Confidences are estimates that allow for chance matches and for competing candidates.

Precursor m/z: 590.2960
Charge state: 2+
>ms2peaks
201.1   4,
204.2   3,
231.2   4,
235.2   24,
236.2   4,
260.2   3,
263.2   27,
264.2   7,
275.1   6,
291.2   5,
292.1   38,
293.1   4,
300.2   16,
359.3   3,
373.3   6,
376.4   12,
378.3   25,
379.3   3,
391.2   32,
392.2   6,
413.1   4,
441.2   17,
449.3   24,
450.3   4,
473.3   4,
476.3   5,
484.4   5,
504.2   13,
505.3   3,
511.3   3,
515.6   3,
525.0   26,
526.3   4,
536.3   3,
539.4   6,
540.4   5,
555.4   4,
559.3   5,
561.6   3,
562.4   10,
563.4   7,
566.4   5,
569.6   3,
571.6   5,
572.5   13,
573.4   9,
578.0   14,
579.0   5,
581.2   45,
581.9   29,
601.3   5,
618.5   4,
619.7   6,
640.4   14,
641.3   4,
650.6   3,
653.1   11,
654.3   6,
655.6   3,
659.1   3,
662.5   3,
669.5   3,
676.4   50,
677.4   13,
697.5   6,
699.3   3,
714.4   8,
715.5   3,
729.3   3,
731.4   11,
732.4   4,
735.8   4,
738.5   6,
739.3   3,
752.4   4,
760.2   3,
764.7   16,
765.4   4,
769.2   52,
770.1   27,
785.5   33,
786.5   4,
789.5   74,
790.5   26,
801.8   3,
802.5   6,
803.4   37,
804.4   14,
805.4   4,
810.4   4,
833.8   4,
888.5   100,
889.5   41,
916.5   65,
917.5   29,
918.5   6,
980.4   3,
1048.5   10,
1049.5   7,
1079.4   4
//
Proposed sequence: MC[Carbamidomethyl]VLNIASSGK, confident, 99%
Mods: carbamidomethylation on C2; Theoretical neutral mass: 1178.5788 Da; Share of listed intensity explained: 44%; Cleavages seen: 9 of 10; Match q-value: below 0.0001; Order not fixed by the main ion series: G10-K11
Fragment assignments:
| m/z | ion |
|---|---|
| 204.2 | y(2) |
| 291.2 | y(3) |
| 292.1 | b(2) |
| 373.3 | b(3)-H2O |
| 378.3 | y(4) |
| 379.3 | y(4) isotope |
| 391.2 | b(3) |
| 392.2 | b(3) isotope |
| 449.3 | y(5) |
| 450.3 | y(5) isotope |
| 476.3 | a(4) |
| 504.2 | b(4) |
| 505.3 | b(4) isotope |
| 525.0 | y(10)^2+ |
| 562.4 | y(6) |
| 581.2 | parent-H2O^2+ |
| 601.3 | b(5)-NH3 |
| 618.5 | b(5) |
| 676.4 | y(7) |
| 677.4 | y(7) isotope |
| 714.4 | b(6)-NH3 |
| 715.5 | b(6)-NH3 isotope |
| 731.4 | b(6) |
| 732.4 | b(6) isotope |
| 789.5 | y(8) |
| 790.5 | y(8) isotope |
| 802.5 | b(7) |
| 888.5 | y(9) |
| 1048.5 | y(10) |
| 1049.5 | y(10) isotope |

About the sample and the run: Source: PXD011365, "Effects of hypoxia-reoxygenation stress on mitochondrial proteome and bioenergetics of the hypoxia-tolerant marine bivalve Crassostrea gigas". Source species: Magallana gigas. Experimental condition: material: gill mitochondria; extract: phosphoprotein-enriched mitochondrial proteins. Proteolysis: trypsin. MS2 resolution: low (0.5 m/z tolerance).